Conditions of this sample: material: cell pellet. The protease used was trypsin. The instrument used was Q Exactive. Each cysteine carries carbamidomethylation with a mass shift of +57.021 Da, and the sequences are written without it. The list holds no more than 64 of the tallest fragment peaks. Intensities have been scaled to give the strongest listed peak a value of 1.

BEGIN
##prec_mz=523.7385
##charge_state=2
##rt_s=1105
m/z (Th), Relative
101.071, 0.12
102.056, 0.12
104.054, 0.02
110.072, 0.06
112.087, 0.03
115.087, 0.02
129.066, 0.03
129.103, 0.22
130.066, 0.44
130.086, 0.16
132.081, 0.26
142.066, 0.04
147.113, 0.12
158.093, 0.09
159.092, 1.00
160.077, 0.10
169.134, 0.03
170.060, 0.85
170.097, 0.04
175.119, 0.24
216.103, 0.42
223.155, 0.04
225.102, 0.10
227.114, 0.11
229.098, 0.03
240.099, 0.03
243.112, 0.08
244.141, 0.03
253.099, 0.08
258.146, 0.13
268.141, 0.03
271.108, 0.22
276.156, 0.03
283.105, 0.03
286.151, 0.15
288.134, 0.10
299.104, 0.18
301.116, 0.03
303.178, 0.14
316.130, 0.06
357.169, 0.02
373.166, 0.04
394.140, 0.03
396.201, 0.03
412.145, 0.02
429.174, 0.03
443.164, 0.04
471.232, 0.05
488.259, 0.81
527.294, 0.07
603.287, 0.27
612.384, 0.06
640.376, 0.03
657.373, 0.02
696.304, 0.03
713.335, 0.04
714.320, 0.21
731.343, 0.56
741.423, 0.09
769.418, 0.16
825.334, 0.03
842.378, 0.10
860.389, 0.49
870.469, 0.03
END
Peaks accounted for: imm Q = 101.07 | imm E = 102.06 | imm R-NH3 = 112.09 | y1-NH3 = 158.09 | imm W = 159.09 | y1 = 175.12 | y2-NH3 = 286.15 | a2 = 288.13 | internal QDG = 301.12 | y2 = 303.18 | b2 = 316.13 | y6-H2O(2+) = 357.17 | internal QDGQ = 429.17 | y4-NH3 = 471.23 | y4 = 488.26 | y5 = 603.29 | y6-H2O = 713.34 | y6-NH3 = 714.32 | y6 = 731.34 | y7-H2O = 842.38 | y7 = 860.39
Best match: WEQDGQQR (confidence 0.99)
Molecular formula: C43H63N15O16
Matched intensity: 50%
Bond coverage: 6 of 7
Neutral mass: 1045.462 Da